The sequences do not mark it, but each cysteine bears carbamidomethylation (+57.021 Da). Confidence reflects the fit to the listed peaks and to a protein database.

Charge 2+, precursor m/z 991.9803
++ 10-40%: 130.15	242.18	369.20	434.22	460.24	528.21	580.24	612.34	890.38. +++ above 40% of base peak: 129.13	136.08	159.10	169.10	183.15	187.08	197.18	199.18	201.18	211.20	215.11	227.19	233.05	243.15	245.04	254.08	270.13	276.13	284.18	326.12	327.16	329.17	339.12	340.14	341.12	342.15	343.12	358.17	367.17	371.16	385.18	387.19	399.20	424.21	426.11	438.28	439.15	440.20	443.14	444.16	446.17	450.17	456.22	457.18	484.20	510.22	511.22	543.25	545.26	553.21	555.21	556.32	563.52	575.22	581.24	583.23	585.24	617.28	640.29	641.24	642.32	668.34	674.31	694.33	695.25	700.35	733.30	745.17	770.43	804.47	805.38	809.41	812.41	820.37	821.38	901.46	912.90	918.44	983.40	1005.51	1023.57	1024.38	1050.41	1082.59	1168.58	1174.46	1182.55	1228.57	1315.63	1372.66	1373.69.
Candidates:
1. (-17.03)-QETPATGFSYLMEELRK [99%]
Formula: C88H135N21O29S
Monoisotopic mass: 1981.9455 Da
Explained intensity: 16%
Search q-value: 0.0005
Source protein: Histidine--tRNA ligase (hisS, Q118Q2)
Taxon: Trichodesmium erythraeum
Identified fragments: y4+ at 545.26, y5+ at 674.31, y6+ at 805.38, y7+ at 918.44, y9+ at 1168.58, y10+ at 1315.63, y11+ at 1372.66, b3+ at 342.15, b4+ at 439.15, b5+ at 510.22, b7+ at 668.34, imm Y at 136.08, y11+ 13C at 1373.69

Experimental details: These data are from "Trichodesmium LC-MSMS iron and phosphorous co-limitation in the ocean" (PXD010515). The sample derives from Trichodesmium erythraeum IMS101. Sample conditions: strain: IMS101. The sample was digested using trypsin. MS used: Orbitrap Fusion. Fragment m/z values are accurate only to about 0.5.